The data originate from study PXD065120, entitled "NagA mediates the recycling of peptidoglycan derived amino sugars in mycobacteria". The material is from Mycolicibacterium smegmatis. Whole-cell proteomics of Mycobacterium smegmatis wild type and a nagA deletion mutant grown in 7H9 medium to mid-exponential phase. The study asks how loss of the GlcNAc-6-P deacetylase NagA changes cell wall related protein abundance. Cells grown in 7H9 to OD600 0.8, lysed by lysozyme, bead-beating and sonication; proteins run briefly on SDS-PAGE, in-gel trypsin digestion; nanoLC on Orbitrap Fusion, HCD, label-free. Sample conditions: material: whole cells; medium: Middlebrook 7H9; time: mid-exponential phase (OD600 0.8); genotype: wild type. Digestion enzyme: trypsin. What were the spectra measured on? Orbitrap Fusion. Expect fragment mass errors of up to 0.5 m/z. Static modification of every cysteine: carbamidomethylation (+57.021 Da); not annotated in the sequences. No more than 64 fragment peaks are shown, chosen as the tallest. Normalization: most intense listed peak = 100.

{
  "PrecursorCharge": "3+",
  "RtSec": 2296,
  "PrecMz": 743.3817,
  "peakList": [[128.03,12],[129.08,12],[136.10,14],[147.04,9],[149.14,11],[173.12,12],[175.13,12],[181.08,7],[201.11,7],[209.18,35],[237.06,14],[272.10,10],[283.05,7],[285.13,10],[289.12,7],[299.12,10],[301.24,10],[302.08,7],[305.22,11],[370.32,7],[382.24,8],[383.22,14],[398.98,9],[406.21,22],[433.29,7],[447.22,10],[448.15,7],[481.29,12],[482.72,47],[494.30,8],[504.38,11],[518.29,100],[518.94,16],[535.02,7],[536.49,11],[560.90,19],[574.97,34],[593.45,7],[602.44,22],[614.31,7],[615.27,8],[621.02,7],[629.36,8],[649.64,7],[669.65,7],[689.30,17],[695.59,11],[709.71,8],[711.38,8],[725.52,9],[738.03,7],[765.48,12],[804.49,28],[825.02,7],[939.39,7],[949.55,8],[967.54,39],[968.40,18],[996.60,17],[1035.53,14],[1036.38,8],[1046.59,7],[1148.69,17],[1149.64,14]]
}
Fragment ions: 147.04 [y1 +K], 305.22 [y3 +GT], 406.21 [y4 +T], 602.44 [y6 +PV], 689.30 [y7 +S], 804.49 [y8 +D], 967.54 [y9 +Y], 996.60 [y19++], 237.06 [b2 +HV], 593.45 [b5 +AER], 765.48 [b7 +GD], 383.22 [b7++], 447.22 [b8++ +Q], 482.72 [b9++ +A], 1035.53 [b10 +A], 518.29 [b10++], 1148.69 [b11 +L], 574.97 [b11++], 949.55 [y9-H2O], 209.18 [a2], 136.10 [imm(Y)], 968.40 [y9 isotope], 1036.38 [b10 isotope], 1149.64 [b11 isotope]
Plausible peptides: {"HVAERGDQAALIYDSPVTGTK": "confident"}
Formula: C96H154N28O33; Calculated mass: 2227.1233 Da; Bonds covered: 14 of 20; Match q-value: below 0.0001; Taxon: Mycolicibacterium smegmatis; Order not shown by the fragments: H1-V2, A3-R5, G6-D7, P16-V17, G19-T20